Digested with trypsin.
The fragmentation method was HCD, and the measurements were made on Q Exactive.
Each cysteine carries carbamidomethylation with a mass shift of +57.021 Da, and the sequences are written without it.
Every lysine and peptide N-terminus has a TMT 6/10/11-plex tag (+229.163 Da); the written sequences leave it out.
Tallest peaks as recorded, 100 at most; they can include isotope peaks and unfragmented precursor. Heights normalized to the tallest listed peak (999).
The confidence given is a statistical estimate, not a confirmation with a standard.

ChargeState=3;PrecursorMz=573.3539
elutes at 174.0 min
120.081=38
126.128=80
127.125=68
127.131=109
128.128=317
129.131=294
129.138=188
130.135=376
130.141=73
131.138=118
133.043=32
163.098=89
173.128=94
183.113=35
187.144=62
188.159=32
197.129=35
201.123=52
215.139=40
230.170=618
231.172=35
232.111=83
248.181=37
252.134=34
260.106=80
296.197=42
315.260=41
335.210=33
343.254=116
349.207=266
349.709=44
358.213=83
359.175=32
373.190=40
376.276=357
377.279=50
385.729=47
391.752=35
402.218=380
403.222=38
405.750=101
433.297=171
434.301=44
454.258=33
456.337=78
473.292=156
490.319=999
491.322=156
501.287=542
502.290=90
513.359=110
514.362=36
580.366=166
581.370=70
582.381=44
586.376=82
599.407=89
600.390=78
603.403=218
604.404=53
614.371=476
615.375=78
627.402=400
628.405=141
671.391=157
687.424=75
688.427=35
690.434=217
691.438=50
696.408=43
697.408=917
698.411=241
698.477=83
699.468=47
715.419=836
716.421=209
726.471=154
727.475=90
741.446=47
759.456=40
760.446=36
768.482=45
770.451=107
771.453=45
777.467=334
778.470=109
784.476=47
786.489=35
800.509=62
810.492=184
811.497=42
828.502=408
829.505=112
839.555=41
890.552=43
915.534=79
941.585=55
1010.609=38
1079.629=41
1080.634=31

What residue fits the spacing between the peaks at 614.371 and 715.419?
The gap amounts to 101.048; the matching residue is threonine (T) at residue mass 101.048.

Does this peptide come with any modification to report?
None.

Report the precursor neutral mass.
By the relation M = (m/z − 1.00728) × 3, M is 1717.040 Da.

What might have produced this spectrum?
GDVLTLLSSINK, probability 99%

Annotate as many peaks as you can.
126.128 (reporter), 127.125 (reporter), 127.131 (reporter), 128.128 (reporter), 129.131 (reporter), 129.138 (reporter), 130.135 (reporter), 130.141 (reporter), 131.138 (reporter), 173.128 (internal LS-CO), 183.113 (internal LS-H2O), 187.144 (internal LT-CO), 197.129 (internal LT-H2O), 201.123 (internal LS), 215.139 (internal LT), 230.170 (tag ion), 231.172 (tag ion iso1), 376.276 (y1), 377.279 (y1 iso1), 402.218 (b2), 403.222 (b2 iso1), 473.292 (a3), 490.319 (y2), 491.322 (y2 iso1), 501.287 (b3), 502.290 (b3 iso1), 586.376 (y3-NH3), 603.403 (y3), 604.404 (y3 iso1), 614.371 (b4), 615.375 (b4 iso1), 687.424 (a5), 688.427 (a5 iso1), 690.434 (y4), 691.438 (y4 iso1), 697.408 (b5-H2O), 698.411 (b5-H2O iso1), 715.419 (b5), 716.421 (b5 iso1), 759.456 (y5-H2O), 760.446 (y5-NH3), 777.467 (y5), 778.470 (y5 iso1), 800.509 (a6), 810.492 (b6-H2O), 811.497 (b6-H2O iso1), 828.502 (b6), 829.505 (b6 iso1), 890.552 (y6), 941.585 (b7), 1010.609 (b8-H2O)

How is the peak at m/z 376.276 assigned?
The ion y1 gives the peak at m/z 376.276; it corresponds to the last residue (K), charge 1+.

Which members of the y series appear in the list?
y1, y2, y3, y4, y5 and y6.

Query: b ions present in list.
b2, b3, b4, b5, b6 and b7.